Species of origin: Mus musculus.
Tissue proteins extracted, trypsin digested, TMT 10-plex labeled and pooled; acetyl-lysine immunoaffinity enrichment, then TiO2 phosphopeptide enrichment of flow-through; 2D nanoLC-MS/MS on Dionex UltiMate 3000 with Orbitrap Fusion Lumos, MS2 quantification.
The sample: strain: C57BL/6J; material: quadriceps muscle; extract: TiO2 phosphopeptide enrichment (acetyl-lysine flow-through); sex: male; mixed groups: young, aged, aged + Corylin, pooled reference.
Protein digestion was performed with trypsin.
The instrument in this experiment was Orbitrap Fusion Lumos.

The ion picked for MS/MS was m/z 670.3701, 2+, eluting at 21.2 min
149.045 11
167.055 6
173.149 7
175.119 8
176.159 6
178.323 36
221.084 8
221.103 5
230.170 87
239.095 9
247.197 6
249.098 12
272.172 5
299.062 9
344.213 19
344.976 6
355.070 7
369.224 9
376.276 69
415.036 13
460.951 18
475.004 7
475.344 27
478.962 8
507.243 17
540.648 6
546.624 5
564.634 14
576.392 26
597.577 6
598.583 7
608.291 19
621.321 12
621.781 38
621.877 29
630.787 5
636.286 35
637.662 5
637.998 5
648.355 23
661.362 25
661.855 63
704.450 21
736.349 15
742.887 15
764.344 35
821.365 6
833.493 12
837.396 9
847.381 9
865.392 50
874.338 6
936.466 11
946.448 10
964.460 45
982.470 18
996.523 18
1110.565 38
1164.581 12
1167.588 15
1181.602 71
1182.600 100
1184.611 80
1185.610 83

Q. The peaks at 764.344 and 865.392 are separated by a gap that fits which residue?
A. Observed 101.048, residue mass 101.048, matched to threonine (T).

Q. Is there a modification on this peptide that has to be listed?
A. Yes, modified as follows: a TMT 6/10/11-plex tag on the N-terminus, dioxidation on M2 and a TMT 6/10/11-plex tag on K7.

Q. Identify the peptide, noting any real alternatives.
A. {"[TMT6plex]-NM[Dioxidation]EQTVK[TMT6plex]": 0.90}

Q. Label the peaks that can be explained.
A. 230.170 cleaved tag | 344.213 b1 | 376.276 y1 | 475.344 y2 | 507.243 b2 | 576.392 y3 | 608.291 a3 | 636.286 b3 | 661.362 prec-H2O++ | 661.855 prec-NH3++ | 704.450 y4 | 736.349 a4 | 764.344 b4 | 833.493 y5 | 837.396 a5 | 847.381 b5-H2O | 865.392 b5 | 936.466 a6 | 946.448 b6-H2O | 964.460 b6 | 996.523 y6

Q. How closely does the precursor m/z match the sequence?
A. The calculated m/z equals 670.3682; accordingly, the error equals +2.8 ppm.

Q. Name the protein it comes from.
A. Myosin-2 (Myh2, G3UW82), residues 1792 to 1798; the same sequence is also encoded elsewhere (other genes: 3).

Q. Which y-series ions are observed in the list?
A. y1, y2, y3, y4, y5 and y6.

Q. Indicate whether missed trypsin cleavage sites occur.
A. Zero.